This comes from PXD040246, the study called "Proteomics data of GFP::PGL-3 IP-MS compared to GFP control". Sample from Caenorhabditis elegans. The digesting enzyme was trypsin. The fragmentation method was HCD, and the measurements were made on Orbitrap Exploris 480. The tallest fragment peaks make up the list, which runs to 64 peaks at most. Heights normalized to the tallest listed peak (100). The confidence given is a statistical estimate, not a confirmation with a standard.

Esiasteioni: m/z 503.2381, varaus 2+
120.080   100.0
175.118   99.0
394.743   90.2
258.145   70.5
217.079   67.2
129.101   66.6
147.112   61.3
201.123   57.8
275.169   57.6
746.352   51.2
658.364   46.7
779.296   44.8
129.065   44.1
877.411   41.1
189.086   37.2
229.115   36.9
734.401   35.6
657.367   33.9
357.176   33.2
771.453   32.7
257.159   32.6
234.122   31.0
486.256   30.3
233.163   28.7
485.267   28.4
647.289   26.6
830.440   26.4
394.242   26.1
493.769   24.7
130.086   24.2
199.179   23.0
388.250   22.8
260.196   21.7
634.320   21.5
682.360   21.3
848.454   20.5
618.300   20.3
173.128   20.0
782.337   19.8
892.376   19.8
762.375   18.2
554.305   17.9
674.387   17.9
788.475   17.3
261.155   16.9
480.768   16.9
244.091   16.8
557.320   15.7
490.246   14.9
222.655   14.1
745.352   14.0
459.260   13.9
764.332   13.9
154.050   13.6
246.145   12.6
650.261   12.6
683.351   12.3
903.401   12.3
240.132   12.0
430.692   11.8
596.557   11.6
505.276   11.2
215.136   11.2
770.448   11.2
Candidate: GADQENMLK [probable]
Molecular formula: C40H68N12O16S | Monoisotopic mass: 1004.4597 Da | Error: +1.9 ppm | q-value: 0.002 | Order not shown by the fragments: G1-A2, N6-M7
Peak identities:
120.080   100.0 none
175.118   99.0 none
394.743   90.2 none
258.145   70.5 none
217.079   67.2 none
129.101   66.6 y_1-18
147.112   61.3 y_1
201.123   57.8 none
275.169   57.6 none
746.352   51.2 none
658.364   46.7 none
779.296   44.8 none
129.065   44.1 b_2
877.411   41.1 none
189.086   37.2 none
229.115   36.9 none
734.401   35.6 none
657.367   33.9 none
357.176   33.2 none
771.453   32.7 none
257.159   32.6 none
234.122   31.0 none
486.256   30.3 none
233.163   28.7 none
485.267   28.4 none
647.289   26.6 none
830.440   26.4 none
394.242   26.1 none
493.769   24.7 none
130.086   24.2 y_1-17
199.179   23.0 none
388.250   22.8 none
260.196   21.7 y_2
634.320   21.5 y_5
682.360   21.3 none
848.454   20.5 none
618.300   20.3 none
173.128   20.0 none
782.337   19.8 none
892.376   19.8 none
762.375   18.2 y_6
554.305   17.9 none
674.387   17.9 none
788.475   17.3 none
261.155   16.9 none
480.768   16.9 none
244.091   16.8 b_3
557.320   15.7 none
490.246   14.9 none
222.655   14.1 none
745.352   14.0 y_6-17
459.260   13.9 none
764.332   13.9 none
154.050   13.6 none
246.145   12.6 none
650.261   12.6 none
683.351   12.3 none
903.401   12.3 none
240.132   12.0 none
430.692   11.8 y_7-17^2
596.557   11.6 none
505.276   11.2 y_4
215.136   11.2 none
770.448   11.2 none